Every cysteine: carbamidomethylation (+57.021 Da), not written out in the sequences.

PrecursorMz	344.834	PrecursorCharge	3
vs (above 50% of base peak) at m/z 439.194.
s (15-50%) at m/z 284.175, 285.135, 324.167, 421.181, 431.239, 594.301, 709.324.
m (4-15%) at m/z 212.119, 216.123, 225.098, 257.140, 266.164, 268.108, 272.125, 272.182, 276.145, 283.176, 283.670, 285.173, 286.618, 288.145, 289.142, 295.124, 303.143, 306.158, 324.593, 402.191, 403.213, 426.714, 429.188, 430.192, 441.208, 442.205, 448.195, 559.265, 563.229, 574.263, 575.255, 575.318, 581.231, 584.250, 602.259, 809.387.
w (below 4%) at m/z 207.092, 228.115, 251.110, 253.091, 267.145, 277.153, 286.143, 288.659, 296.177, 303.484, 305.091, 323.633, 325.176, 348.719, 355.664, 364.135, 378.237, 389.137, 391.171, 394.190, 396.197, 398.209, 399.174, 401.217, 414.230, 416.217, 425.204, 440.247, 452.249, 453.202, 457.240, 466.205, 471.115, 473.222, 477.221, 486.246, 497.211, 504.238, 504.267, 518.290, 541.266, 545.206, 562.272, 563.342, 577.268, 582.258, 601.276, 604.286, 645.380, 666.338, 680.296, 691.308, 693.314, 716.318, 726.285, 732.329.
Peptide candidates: {"HSVDYFHK": "99%"}
Mods: none
Formula: C48H65N13O13
Bonds covered: 5 of 7
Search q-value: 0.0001
Observed mass: 1031.480 Da
Residues whose order the peaks leave open: H1-S2, H7-K8
Fragment annotation: {"y3(2+)": 216.123, "b2": 225.098, "internal FH-28": 257.140, "y2-17": 267.145, "y2": 284.175, "internal FH": 285.135, "y4-17(2+)": 289.142, "a3": 296.177, "b3-18": 306.158, "b3": 324.167, "b4-18": 421.181, "y3": 431.239, "b4": 439.194, "internal YFH": 448.195, "internal DYFH": 563.229, "a5": 574.263, "y4-17": 577.268, "b5-18": 584.250, "y4": 594.301, "b5": 602.259, "y5": 709.324}

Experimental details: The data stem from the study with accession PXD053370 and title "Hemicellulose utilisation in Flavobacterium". The sample under study is from Flavobacterium sp. F52. Conditions of this sample: strain: DSM2064 (UW101); material: whole cells; medium: minimal A medium with xyloglucan. Protease for the digest: trypsin. Acquired on Orbitrap Fusion.